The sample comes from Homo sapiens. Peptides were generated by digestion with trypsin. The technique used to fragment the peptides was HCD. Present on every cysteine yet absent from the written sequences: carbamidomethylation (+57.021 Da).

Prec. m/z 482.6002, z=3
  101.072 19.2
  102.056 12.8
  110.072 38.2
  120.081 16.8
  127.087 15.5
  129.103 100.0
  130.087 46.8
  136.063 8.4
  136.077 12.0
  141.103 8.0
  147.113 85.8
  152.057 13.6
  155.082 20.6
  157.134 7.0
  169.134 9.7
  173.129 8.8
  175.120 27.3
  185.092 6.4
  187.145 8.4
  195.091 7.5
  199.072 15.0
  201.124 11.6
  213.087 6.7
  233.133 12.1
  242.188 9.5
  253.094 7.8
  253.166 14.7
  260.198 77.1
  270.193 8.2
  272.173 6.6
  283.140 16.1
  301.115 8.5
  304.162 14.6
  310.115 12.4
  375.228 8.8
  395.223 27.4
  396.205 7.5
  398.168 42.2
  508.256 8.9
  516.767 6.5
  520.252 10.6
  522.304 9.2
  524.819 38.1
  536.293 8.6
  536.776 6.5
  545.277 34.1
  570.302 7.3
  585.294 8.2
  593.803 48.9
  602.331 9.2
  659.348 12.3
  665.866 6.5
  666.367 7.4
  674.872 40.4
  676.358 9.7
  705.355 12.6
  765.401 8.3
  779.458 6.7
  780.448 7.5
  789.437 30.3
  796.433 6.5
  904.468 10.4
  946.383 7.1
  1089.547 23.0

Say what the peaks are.
147.113: y1
260.198: y2
375.228: y3
524.819: y9^2
674.872: y12^2
155.082: b2
283.140: b3
398.168: b4
536.293: b10^2
593.803: b11^2
129.103: y1-H2O
130.087: y1-NH3
242.188: y2-H2O
665.866: y12-H2O^2
585.294: b11-NH3^2
127.087: a2
253.094: int HD
270.193: int IR
301.115: int GQD
310.115: int GHD
520.252: int PIGHD
101.072: imm. Q
110.072: imm. H
666.367: y12-H2O^2 M+1

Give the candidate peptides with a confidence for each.
PGQDIRPIGHDIK, 0.98

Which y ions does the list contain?
y1, y2, y3, y9 and y12.

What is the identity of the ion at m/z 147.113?
The peak at m/z 147.113 is the ion y1, which here means the last residue (K), charge 1+.

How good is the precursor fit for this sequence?
With a calculated m/z of 482.6002, the error comes to +0.1 ppm.